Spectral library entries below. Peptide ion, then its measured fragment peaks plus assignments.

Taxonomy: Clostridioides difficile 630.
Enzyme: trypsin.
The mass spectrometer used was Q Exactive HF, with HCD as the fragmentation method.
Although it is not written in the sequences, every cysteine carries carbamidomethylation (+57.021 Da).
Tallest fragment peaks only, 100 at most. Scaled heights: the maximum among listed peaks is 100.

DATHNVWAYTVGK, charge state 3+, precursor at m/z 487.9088
159.092|100 [Imm-W]
539.221|46 [b5]
204.134|46 [y2]
201.124|39 [internal-TV]
185.165|38
136.076|37 [Imm-Y]
130.065|34
632.339|33
519.252|31
567.315|30 [y5]
638.287|29 [b6]
404.251|28 [y4]
129.103|26 [y1-H2O]
159.077|26 [a2]
303.203|26 [y3]
761.448|25
638.357|20 [y6]
229.118|17
745.426|17
213.160|16
147.113|16 [y1]
187.087|15
318.146|14 [internal-AYT-H2O]
132.081|14
610.295|13 [a6]
110.072|13 [Imm-H]
336.157|12 [internal-AYT]
199.180|12
186.124|12 [y2-H2O]
173.128|12 [internal-TV-CO]
425.179|12 [b4]
648.361|11
644.367|11
824.425|10 [y7]
207.113|10 [internal-AY-CO]
235.108|10 [internal-AY]
239.114|10 [internal-TH]
130.087|9 [y1-NH3]
353.158|9 [internal-THN]
170.060|9
305.652|8
120.081|8
252.109|8 [internal-HN]
234.145|7
297.181|7
175.119|7
265.118|7 [internal-YT]
340.644|7
187.071|7 [b2]
535.274|7
227.176|7
342.203|6
621.266|6 [b6-NH3]
169.076|6
247.109|6 [internal-YT-H2O]
511.230|5 [a5]
620.269|5
187.106|4 [y2-NH3]
895.405|4 [b8]
398.690|3
417.213|3
407.168|3 [b4-H2O]
444.255|3
155.118|3
346.176|3
766.349|3
452.228|3 [internal-THNV]
522.193|3 [b5-NH3]
237.124|3 [internal-YT-CO]
376.181|3
1037.546|3 [y9]
420.247|2
521.207|2 [b5-H2O]
494.199|2
744.415|2
593.272|2
246.182|2
288.133|2
314.208|2
233.165|2
297.145|2
397.180|2 [a4]
296.645|2
639.370|2
260.196|2
141.066|2
379.175|2
183.112|2 [internal-TV-H2O]
215.139|2
923.512|2 [y8]
757.454|2
200.068|2
318.181|2
184.098|2
270.113|2 [b5 2+]
614.321|2
342.064|2
276.791|2
281.583|2
258.124|2 [internal-WA]
Conf.: 0.99